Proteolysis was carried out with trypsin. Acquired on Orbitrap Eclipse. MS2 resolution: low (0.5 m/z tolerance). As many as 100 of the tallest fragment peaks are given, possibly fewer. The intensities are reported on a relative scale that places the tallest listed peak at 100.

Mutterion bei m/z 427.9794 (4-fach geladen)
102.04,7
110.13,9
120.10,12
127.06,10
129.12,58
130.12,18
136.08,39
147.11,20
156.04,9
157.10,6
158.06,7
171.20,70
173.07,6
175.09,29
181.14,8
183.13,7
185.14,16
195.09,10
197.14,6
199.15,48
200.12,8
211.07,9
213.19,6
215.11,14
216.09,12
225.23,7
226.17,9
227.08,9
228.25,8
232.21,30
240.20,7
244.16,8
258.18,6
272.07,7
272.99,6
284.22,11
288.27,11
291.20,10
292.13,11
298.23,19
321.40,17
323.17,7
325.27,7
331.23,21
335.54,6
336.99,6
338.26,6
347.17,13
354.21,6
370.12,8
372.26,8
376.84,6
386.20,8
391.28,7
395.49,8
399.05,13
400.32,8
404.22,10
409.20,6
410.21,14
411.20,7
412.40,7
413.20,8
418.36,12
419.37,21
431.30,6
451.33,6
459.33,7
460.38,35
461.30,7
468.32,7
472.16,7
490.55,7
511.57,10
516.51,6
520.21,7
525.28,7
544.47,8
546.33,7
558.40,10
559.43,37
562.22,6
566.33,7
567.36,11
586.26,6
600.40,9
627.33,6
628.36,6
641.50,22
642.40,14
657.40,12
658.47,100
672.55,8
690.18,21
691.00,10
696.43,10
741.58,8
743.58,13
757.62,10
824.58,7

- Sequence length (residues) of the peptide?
  Number of residues: 16.

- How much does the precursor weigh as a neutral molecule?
  M = (m/z − 1.00728) × 4 = 1707.888 Da.

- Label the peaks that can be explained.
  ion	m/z
y1-18	129.12
immonium Y	136.08
y1	147.11
a2	175.09
b2-18	185.14
y3	291.20
b3	331.23
y4-18	386.20
y4	404.22
b4-18	410.21
y13(3+)	460.38
y5	567.36
b6	600.40
y12(2+)	641.50
y13(2+)	690.18
y6	696.43
y7	824.58

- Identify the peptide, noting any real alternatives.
  AMKPTAEGVKEYLGSK
Posterior probability: 99%